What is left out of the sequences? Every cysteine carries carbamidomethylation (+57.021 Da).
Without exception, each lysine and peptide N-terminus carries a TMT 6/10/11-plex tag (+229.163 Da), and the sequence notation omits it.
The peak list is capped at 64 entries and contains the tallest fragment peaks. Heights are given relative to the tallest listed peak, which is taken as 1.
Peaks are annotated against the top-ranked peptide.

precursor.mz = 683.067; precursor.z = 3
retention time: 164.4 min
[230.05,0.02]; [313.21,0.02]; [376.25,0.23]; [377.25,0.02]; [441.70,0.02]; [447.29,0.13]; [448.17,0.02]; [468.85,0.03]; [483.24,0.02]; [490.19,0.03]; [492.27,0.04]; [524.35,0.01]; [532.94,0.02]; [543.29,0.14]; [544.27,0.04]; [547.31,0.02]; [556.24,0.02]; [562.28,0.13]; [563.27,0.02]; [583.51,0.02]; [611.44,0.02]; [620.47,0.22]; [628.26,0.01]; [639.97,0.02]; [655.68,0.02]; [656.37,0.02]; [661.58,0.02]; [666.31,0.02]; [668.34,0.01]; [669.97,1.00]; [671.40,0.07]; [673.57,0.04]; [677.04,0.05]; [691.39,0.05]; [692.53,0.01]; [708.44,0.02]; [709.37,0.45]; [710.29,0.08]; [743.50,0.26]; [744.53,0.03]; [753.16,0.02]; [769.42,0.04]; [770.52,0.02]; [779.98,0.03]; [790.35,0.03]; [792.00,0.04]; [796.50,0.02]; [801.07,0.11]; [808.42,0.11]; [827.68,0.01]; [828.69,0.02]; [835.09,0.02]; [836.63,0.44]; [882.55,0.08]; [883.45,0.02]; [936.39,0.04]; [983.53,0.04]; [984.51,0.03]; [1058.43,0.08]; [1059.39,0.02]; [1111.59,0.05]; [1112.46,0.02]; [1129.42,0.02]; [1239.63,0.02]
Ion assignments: y1 (376.25), y2 (447.29), y3 (562.28), y4 (709.37), y5 (808.42), y6 (936.39), y6(2+) (468.85), y7(2+) (532.94), y8(2+) (583.51), b3 (543.29), b5 (769.42), b6 (882.55), b7 (983.53), b7(2+) (492.27), b8 (1111.59), b9 (1239.63), b9(2+) (620.47), b10(2+) (669.97), b11(2+) (743.50), b12(2+) (801.07), b13(2+) (836.63), y4-H2O (691.39), y5-H2O (790.35), b7-H2O(2+) (483.24), b8-H2O(2+) (547.31), b12-H2O(2+) (792.00), precursor-H2O(3+) (677.04), y1 13C (377.25), y2 13C (448.17), y3 13C (563.27), y4-H2O 13C (692.53), y4 13C (710.29), b5 13C (770.52), b6 13C (883.45), b7 13C (984.51), b8 13C (1112.46)
Ranked matches:
1. LTVPELTQQVFDAK (secure, 99%)
Modified residues: only the fixed ones | Molecular formula: C88[13C]8H157N19[15N]2O27 | Monoisotopic mass: 2046.1767 Da | Share of listed intensity explained: 86% | Protein: Tubulin beta chain (TUBB, P07437) | Location: 284-297 | Observed mass: 2046.179 Da | Specificity: one end was not made by the enzyme

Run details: Source organism: Homo sapiens. Cleavage enzyme: trypsin. The instrument in this experiment was Orbitrap Fusion; ions were fragmented by CID. Fragments were measured at unit resolution, so match them within 0.5 m/z.